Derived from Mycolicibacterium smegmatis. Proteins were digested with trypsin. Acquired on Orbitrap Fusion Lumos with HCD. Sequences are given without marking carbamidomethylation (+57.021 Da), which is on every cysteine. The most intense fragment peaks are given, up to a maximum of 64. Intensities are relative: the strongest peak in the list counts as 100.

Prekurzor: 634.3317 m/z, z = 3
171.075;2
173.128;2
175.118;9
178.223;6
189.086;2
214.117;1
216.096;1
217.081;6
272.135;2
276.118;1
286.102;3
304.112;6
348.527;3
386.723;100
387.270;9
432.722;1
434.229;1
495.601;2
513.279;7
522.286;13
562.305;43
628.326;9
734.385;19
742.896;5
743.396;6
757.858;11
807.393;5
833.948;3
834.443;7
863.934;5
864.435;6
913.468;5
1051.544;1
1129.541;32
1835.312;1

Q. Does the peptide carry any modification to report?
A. No, nothing to report.

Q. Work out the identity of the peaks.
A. 175.118 y1, 387.270 y3, 386.723 y7^2, 522.286 y9^2, 742.896 y14^2, 562.305 y16^3, 217.081 b2, 304.112 b3, 743.396 b8, 1129.541 b11, 757.858 b15^2, 807.393 b16^2, 863.934 b17^2, 513.279 y9-18^2, 734.385 y14-17^2, 833.948 y16-18^2, 834.443 y16-17^2, 286.102 b3-18, 189.086 a2, 276.118 a3, 628.326 p-18^3, 214.117 internal AAA, 272.135 internal DR, 864.435 b17^2 13C

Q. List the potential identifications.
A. TDSIAAALDRDGRGDVIR, probability 99%